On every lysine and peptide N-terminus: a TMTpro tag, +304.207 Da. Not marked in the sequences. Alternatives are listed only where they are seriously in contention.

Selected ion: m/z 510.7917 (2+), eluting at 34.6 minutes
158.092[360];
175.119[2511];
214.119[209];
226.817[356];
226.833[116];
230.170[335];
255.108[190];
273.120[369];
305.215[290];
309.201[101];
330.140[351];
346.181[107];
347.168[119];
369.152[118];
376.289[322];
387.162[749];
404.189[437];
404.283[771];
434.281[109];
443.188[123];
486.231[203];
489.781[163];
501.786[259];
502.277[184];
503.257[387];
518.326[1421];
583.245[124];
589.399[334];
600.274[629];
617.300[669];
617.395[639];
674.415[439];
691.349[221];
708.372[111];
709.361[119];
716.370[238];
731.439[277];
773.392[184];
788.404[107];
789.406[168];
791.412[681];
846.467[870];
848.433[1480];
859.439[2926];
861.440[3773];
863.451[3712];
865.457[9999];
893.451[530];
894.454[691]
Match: VNVGGDR (confident)
Chemical formula: C36[13C]7H74N12[15N]2O14
Monoisotopic mass: 1019.5684 Da
Matched intensity: 32%
Bonds covered: 6 of 6
Stretches of unproven order: none
What each peak is: 158.092 [y1-NH3], 175.119 [y1], 214.119 [int(VGG)], 273.120 [y2-NH3], 305.215 [tag ion], 330.140 [y3-NH3], 347.168 [y3], 376.289 [a1], 387.162 [y4-NH3], 404.189 [y4], 404.283 [b1], 486.231 [y5-NH3], 501.786 [parent-H2O++], 502.277 [parent-NH3++], 503.257 [y5], 518.326 [b2], 589.399 [a3], 600.274 [y6-NH3], 617.300 [y6], 617.395 [b3], 674.415 [b4], 731.439 [b5], 846.467 [b6]

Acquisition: The digesting enzyme was trypsin. Instrument = Orbitrap Fusion Lumos.